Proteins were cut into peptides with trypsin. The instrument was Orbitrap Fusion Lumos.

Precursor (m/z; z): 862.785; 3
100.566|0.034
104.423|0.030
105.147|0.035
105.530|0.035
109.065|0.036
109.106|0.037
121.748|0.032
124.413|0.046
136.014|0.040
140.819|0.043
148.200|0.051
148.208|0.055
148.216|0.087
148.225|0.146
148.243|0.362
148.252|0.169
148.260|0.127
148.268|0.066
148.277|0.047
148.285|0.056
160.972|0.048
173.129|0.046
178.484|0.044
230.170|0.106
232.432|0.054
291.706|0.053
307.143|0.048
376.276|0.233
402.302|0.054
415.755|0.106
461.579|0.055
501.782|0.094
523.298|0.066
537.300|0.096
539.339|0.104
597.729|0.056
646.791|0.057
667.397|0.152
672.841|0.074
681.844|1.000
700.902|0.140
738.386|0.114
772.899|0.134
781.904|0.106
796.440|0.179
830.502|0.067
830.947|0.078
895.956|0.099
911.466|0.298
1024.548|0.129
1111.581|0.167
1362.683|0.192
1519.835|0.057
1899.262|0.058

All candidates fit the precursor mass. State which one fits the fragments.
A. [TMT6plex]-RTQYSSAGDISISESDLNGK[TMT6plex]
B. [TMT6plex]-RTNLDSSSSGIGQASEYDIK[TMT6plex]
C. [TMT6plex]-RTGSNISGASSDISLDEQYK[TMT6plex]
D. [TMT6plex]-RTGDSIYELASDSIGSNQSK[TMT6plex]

C - [TMT6plex]-RTGSNISGASSDISLDEQYK[TMT6plex]. Matched b and y ions: 1 for A, 1 for B, 14 for C and 1 for D.

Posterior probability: 0.99
Peaks accounted for:
376.28 → y1
539.34 → y2
667.40 → y3
796.44 → y4
911.47 → y5
1024.55 → y6
1111.58 → y7
501.78 → b8^2
537.30 → b9^2
1362.68 → b12
681.84 → b12^2
738.39 → b13^2
781.90 → b14^2
895.96 → b16^2
672.84 → b12-18^2
772.90 → b14-18^2
230.17 → cleaved tag